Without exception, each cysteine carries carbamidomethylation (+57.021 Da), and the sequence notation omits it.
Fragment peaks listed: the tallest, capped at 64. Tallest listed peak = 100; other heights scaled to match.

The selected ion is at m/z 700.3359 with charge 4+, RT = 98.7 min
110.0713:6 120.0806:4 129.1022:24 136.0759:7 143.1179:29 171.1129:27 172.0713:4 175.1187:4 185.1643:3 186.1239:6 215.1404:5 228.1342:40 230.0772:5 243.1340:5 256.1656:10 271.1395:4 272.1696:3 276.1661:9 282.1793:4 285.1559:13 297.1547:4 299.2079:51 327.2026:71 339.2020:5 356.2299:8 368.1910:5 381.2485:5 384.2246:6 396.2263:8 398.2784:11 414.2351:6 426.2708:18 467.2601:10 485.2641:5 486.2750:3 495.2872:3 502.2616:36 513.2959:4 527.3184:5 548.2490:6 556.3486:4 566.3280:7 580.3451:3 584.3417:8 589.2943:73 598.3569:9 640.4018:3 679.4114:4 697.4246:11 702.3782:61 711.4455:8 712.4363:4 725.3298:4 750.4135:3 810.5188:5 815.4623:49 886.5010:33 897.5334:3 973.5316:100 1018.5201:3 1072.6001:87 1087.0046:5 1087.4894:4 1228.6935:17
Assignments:
| m/z | ion |
|---|---|
| 110.0713 | immonium H |
| 120.0806 | immonium F |
| 136.0759 | immonium Y |
| 143.1179 | a2 |
| 171.1129 | b2 |
| 175.1187 | y1 |
| 285.1559 | b3 |
| 356.2299 | a4 |
| 384.2246 | b4 |
| 548.2490 | y4 |
Interpretation: IGNVIEPDEYEKFPTYFAHPEM[Oxidation]R
Confidence: probable
Modifications: oxidation on M22
Molecular formula: C128H184N30O39S
Calculated mass: 2797.3058 Da
Bonds covered: 5 of 22
Order not fixed by the main ion series: I1-G2, I5-H19, P20-M22
Apparently also in the isolation window: AVGVVSALLSPETR, charge 2, m/z 699.90; its peaks: b3 228.1342, y2 276.1661, b4 327.2026, b5 426.2708, y4 502.2616, b7 584.3417, y5 589.2943, b8 697.4246, y6 702.3782, y7 815.4623, y8 886.5010, y9 973.5316, y10 1072.6001, y12 1228.6935

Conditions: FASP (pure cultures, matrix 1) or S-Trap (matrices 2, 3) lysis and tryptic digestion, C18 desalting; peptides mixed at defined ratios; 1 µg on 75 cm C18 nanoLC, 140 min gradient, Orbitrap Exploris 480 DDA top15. Proteolysis: trypsin. Tandem mass spectra were obtained on Orbitrap Exploris 480 by means of HCD fragmentation.